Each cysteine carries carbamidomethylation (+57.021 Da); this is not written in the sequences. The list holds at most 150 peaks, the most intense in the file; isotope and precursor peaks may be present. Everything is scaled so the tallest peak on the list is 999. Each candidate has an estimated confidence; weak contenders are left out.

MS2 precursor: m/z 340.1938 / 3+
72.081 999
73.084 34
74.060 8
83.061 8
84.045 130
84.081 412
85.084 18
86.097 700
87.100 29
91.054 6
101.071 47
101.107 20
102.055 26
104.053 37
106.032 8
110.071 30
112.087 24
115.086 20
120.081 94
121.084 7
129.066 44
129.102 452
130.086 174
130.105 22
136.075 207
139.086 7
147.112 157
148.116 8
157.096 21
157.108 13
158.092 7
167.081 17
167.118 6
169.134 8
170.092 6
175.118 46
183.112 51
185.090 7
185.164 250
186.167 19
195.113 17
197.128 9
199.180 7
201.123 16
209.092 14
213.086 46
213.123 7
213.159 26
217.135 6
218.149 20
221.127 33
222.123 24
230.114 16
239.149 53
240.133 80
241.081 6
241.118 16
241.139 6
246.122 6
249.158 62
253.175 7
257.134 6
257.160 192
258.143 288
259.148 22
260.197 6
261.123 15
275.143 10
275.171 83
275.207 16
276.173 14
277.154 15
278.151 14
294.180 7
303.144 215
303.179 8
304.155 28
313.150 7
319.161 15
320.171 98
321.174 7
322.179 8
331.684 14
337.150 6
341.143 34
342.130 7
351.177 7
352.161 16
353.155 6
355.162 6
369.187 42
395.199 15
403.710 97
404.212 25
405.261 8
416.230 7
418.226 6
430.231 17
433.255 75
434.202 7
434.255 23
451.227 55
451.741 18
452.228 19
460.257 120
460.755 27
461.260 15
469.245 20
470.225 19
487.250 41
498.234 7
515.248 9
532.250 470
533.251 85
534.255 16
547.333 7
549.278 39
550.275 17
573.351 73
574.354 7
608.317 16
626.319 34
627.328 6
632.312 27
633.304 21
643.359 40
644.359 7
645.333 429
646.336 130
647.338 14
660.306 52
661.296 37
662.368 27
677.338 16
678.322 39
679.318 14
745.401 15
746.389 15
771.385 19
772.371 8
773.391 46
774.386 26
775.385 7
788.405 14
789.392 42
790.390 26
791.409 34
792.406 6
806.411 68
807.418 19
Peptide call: VLYRPDQK - 0.99
PTMs: none
Chemical formula: C46H75N13O13
Mass error: -1.1 ppm
Share of listed intensity explained: 70%
Protein: PHB2 (MEDL_23661, A0A8S3RSP0)
Neutral mass: 1017.560 Da
Peak assignments: y1 (147.112), y1^2 (74.060), y2 (275.171), y4 (487.250), y5^2 (322.179), y6 (806.411), y6^2 (403.710), y7^2 (460.257), b2 (213.159), y1-18 (129.102), y1-17 (130.086), y2-18 (257.160), y2-17 (258.143), y4-18 (469.245), y4-17 (470.225), y5-17 (626.319), y6-18 (788.405), y6-17 (789.392), y6-17^2 (395.199), y7-17^2 (451.741), a2 (185.164), PD-28 internal (185.090), PD internal (213.086), LY-28 internal (249.158), LY internal (277.154), YR internal (320.171), PDQ internal (341.143), RPD internal (369.187), LYR internal (433.255), YRPD internal (532.250), Imm-V (72.081), Imm-Q-17 (84.045), Imm-K-17 (84.081), Imm-L/I (86.097), Imm-Q (101.071), Imm-K (101.107), Imm-R-17 (112.087), Imm-Y (136.075), Imm-V M+1 (73.084), Imm-K-17 M+1 (85.084), Imm-L/I M+1 (87.100), y1-18 M+1 (130.105), y1 M+1 (148.116), a2 M+1 (186.167), y2-17 M+1 (259.148), y2 M+1 (276.173), YR internal M+1 (321.174), y6^2 M+1 (404.212), LYR internal M+1 (434.255), y7^2 M+1 (460.755), y7^2 M+2 (461.260), YRPD internal M+1 (533.251), YRPD internal M+2 (534.255), y6-17 M+1 (790.390), y6 M+1 (807.418)

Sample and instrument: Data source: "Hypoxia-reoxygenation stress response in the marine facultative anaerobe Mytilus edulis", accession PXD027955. Organism(s): Mytilus edulis. Experimental condition: material: digestive gland mitochondria; extract: phosphoprotein enrichment; treatment: hypoxia-reoxygenation (10 min anoxia, 15 min reoxygenation). Protein digestion was performed with trypsin. MS used: Q Exactive.